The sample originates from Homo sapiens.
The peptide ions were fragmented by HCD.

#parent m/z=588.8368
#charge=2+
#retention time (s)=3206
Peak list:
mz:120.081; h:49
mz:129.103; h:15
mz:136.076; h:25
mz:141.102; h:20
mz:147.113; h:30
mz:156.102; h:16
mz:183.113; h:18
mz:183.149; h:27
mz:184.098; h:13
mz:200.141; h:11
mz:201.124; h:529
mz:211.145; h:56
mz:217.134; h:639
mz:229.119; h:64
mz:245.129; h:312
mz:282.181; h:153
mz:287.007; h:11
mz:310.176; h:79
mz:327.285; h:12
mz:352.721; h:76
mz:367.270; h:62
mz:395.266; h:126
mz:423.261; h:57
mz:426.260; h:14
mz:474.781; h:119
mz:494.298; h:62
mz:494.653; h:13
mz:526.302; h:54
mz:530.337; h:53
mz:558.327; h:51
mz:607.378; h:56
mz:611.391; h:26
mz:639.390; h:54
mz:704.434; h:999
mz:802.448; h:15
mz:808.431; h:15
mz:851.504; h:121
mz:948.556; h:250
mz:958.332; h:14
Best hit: N[+0.9840]LPFPLALYK, probability 99%
Modifications: deamidation on N1
Chemical formula: C59H89N11O14
Calculated monoisotopic mass: 1175.6590 Da
Matched intensity: 93%
Cleavages seen: 8 of 9
From protein: Probable E3 ubiquitin-protein ligase HERC6 (HERC6, Q8IVU3)
Protein positions: 776-785
Observed mass: 1175.659 Da
Residues whose order the peaks leave open: N1-L2
Peak annotations: 704.434 y6, 217.134 int(PF-28), 201.124 a2, 245.129 int(PF), 948.556 y8, 282.181 int(PLA), 395.266 int(PLAL), 851.504 y7, 474.781 y8^2+, 310.176 y2, 352.721 y6^2+, 229.119 b2, 494.298 y4, 423.261 y3, 607.378 y5, 211.145 int(LP), 526.302 int(PFPLA), 639.390 int(PFPLAL), 558.327 int(PLALY), 120.081 immonium F, 147.113 y1, 183.149 int(LP-28), 136.076 immonium Y, 129.103 y1-18, 426.260 y7^2+